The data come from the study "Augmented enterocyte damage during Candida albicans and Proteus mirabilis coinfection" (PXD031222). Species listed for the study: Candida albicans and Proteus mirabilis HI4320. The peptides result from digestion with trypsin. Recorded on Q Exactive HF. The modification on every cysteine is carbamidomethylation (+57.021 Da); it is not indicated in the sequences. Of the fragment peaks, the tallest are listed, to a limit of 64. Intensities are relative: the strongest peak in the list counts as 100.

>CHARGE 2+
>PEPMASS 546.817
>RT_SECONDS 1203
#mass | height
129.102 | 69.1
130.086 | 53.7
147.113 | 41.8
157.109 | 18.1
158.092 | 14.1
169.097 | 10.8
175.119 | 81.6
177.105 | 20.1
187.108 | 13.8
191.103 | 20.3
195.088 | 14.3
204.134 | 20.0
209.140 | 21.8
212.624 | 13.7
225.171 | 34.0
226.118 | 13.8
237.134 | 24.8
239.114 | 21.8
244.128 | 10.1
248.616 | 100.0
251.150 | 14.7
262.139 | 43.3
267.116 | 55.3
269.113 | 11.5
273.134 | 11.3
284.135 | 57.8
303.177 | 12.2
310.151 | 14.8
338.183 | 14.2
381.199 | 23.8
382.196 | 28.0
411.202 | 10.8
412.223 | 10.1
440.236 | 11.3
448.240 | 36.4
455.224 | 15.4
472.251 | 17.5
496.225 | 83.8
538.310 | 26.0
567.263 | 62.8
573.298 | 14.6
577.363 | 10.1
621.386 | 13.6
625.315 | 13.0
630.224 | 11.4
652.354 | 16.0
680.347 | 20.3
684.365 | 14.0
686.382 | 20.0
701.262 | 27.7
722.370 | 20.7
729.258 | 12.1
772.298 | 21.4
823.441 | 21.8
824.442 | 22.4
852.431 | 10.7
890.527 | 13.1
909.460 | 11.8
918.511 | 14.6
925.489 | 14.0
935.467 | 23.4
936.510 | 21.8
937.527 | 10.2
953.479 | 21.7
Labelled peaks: 175.119 is y1+ +R, 472.251 is y4+ +PAE, 573.298 is y5+ +T, 686.382 is y6+ +L, 823.441 is y7+ +H, 412.223 is y7++, 621.386 is b5+, 918.511 is b8+ +PAE, 157.109 is y1-H2O+, 158.092 is y1-NH3+, 455.224 is y4-NH3+, 824.442 is y7+ isotope
Rank 1: RIHLTPAER
Confidence: 99%
Alternative assignments: none
Matched intensity: 17%
Bonds covered: 5 of 8
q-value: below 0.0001
Source protein: Phosphate transporter (pitA, B4F021)
Protein positions: 189-197
Protein's organism: Proteus mirabilis
Precursor neutral mass: 1091.619 Da
Likely also present: RSHDALTATHVSVDK (3+), giving 147.113 is y1+, 262.139 is y2+, 381.199 is b3+, 448.240 is y4+, 496.225 is b4+, 567.263 is b5+, 680.347 is b6+, 684.365 is y6+, 852.431 is b8+, 953.479 is b9+